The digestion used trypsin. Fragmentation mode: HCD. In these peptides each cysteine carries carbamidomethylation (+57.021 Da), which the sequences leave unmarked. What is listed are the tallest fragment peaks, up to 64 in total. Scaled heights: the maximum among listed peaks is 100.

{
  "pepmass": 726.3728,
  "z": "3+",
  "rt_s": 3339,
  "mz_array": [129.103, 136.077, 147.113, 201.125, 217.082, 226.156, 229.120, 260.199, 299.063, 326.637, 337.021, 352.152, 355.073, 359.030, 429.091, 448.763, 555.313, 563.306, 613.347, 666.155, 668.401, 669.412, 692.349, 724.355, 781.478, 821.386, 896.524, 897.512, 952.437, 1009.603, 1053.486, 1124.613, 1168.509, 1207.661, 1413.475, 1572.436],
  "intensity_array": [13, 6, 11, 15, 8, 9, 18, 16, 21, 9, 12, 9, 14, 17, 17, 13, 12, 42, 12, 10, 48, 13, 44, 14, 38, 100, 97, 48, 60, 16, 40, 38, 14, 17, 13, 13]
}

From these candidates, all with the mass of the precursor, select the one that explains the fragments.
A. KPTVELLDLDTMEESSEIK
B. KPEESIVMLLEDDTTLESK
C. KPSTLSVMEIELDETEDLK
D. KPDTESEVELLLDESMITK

Selected: A, KPTVELLDLDTMEESSEIK.

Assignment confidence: 0.99
Peaks accounted for:
* 129.103 = y1-H2O
* 147.113 = y1
* 201.125 = TV internal
* 217.082 = DT internal
* 226.156 = b2
* 229.120 = VE internal
* 260.199 = y2
* 448.763 = b8(2+)
* 555.313 = b5
* 563.306 = y5
* 613.347 = b11(2+)
* 668.401 = b6
* 692.349 = y6
* 781.478 = b7
* 821.386 = y7
* 896.524 = b8
* 952.437 = y8
* 1009.603 = b9
* 1053.486 = y9
* 1124.613 = b10
* 1168.509 = y10
* 1207.661 = b11-H2O